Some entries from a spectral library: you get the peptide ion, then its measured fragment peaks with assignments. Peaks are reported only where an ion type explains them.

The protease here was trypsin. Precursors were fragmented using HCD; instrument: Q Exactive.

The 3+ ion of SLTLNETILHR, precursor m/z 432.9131
102.055 59 imm. E
110.072 144 imm. H
173.129 999 a_2
175.119 253 y_1
187.144 554 int(LT-CO)
197.129 42 int(LT-H2O)
200.140 42 int(LN-CO)
201.124 186 b_2
215.140 174 int(LT)
228.135 52 int(LN)
244.093 49 int(NE)
251.150 20 int(LH)
295.150 19 y_2-NH3
312.179 154 y_2
329.183 34 int(TLN)
425.263 234 y_3
441.746 77 y_7(2+)
498.283 47 y_8(2+)
538.350 132 y_4
548.813 51 y_9(2+)
639.395 182 y_5
750.417 33 y_6-H2O
768.440 127 y_6
865.458 53 y_7-NH3
882.479 340 y_7
Posterior probability: 0.99

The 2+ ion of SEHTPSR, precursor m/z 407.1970
110.072 999 imm. H
158.092 52 y_1-NH3
175.119 278 y_1
189.087 360 a_2
211.118 53 int(HT-CO)
217.082 114 b_2
239.114 247 int(HT)
249.097 62 int(EH-H2O)
267.109 87 int(EH)
290.154 960 y_5-H2O(2+)
299.159 634 y_5(2+)
336.130 164 b_3-H2O
342.177 70 y_3-NH3
354.141 247 b_3
354.676 106 y_6-H2O(2+)
359.204 814 y_3
398.191 205 p-H2O(2+)
455.188 88 b_4
460.253 806 y_4
579.301 144 y_5-H2O
597.312 497 y_5
Posterior probability: 0.90

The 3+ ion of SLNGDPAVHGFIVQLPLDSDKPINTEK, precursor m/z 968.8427
101.072 182 imm. Q
129.103 110 y_1-H2O
147.113 158 y_1
172.073 92 int(NG)
173.057 126 int(GD)
173.129 454 a_2
201.123 231 b_2
228.136 163 int(LN)
287.100 137 int(NGD)
487.214 208 b_5
491.248 112 y_4
516.280 89 y_9(2+)
548.272 96 b_11(2+)
573.791 104 y_10(2+)
656.325 128 int(PLDSDK)
678.855 811 y_12(2+)
701.386 375 y_6
709.866 86 b_14-NH3(2+)
718.374 186 b_14(2+)
735.398 151 y_13(2+)
799.432 163 y_14(2+)
829.481 203 y_7
891.443 114 b_9
963.179 93 p-NH3(3+)
1031.534 225 y_9
1076.082 159 y_19(2+)
1095.524 177 b_11
1146.563 314 y_10
1208.615 197 b_12
1209.658 329 y_22(2+)
1259.656 130 y_11
1307.677 180 b_13
1338.683 101 y_12-H2O
1339.689 103 y_12-NH3
1356.704 999 y_12
1435.743 174 b_14
1469.772 110 y_13
1548.809 289 b_15
1597.830 87 y_14
Posterior probability: 0.99